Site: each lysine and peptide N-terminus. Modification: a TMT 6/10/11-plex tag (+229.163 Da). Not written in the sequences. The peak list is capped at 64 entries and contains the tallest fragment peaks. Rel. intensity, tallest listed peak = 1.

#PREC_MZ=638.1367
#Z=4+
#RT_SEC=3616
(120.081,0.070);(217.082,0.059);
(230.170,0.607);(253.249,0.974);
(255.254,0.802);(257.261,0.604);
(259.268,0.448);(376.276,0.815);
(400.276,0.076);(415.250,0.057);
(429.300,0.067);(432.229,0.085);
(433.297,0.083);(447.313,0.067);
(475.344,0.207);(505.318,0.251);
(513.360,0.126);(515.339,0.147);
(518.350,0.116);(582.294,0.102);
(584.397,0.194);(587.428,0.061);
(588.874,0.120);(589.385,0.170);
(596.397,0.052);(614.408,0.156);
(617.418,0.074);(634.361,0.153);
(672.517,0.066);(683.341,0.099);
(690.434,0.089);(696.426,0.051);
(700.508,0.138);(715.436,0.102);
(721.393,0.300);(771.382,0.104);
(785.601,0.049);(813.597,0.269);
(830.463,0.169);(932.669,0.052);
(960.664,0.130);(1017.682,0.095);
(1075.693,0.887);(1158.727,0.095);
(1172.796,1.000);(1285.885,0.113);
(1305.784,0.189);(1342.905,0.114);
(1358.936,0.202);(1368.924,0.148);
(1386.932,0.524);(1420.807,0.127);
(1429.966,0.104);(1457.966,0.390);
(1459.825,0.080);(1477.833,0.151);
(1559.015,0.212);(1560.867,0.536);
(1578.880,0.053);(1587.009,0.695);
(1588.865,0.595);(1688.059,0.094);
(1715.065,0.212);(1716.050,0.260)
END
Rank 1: KKLDLTAEELSEEK
Confidence: firm, 99%
Monoisotopic mass: 2548.5135 Da
Error: +1.6 ppm
Share of listed intensity explained: 39%
Backbone bonds with an ion: 11 of 13
Annotated peaks: 230.170 is cleaved tag, 376.276 is y1, 429.300 is b5³⁺, 505.318 is y2, 587.428 is b1, 634.361 is y3, 721.393 is y4, 1172.796 is b4, 1285.885 is b5, 1358.936 is a6, 1368.924 is b6-H2O, 1386.932 is b6, 1429.966 is a7, 1457.966 is b7, 1559.015 is a8, 1587.009 is b8, 1688.059 is a9, 1716.050 is b9

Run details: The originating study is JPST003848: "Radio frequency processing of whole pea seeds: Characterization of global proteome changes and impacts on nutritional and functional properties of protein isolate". The analysed material came from Lathyrus oleraceus subsp. oleraceus. Experimental condition: material: seed protein isolate. The proteins were cleaved with trypsin. The mass spectrometer used for acquisition was Q Exactive.